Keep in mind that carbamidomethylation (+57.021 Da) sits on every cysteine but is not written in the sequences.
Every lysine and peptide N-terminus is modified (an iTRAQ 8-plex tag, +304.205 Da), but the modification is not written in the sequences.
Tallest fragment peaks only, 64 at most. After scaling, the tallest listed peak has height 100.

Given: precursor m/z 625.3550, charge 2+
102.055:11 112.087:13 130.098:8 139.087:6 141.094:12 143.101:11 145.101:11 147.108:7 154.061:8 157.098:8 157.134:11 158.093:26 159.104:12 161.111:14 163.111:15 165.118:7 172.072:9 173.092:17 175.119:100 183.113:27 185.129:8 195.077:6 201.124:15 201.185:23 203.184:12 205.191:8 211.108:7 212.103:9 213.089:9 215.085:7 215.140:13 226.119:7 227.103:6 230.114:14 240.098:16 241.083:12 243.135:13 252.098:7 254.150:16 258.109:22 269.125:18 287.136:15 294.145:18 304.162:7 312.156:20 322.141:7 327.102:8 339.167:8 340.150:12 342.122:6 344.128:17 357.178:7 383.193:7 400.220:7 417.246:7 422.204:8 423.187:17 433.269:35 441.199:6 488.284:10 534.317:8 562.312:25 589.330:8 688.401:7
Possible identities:
1. QEVTALER (0.99)
Modified residues: only the fixed ones
Formula: C46[13C]7H92N15[15N]O18
Theoretical neutral mass: 1248.6981 Da
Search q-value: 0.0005
Source protein: Family with sequence similarity 114, member A2 (Fam114a2, A0ABK0LAK6)
Position in protein: 404-411
Observed mass: 1248.695 Da
Matched peaks: E immonium = 102.055 | R-NH3 immonium = 112.087 | y1-NH3 = 158.093 | y1 = 175.119 | y2-NH3 = 287.136 | y2 = 304.162 | y3-NH3 = 400.220 | y3 = 417.246 | b1 = 433.269 | y4 = 488.284 | a2 = 534.317 | b2 = 562.312 | y5 = 589.330 | y6 = 688.401

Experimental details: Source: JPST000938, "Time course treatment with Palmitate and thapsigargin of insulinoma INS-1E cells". The sample was sourced from Rattus rattus. Experimental condition: material: INS-1E insulinoma cells; strain: INS-1E. Digestion was done with trypsin. Fragment spectra were generated by HCD and measured on LTQ Orbitrap Velos.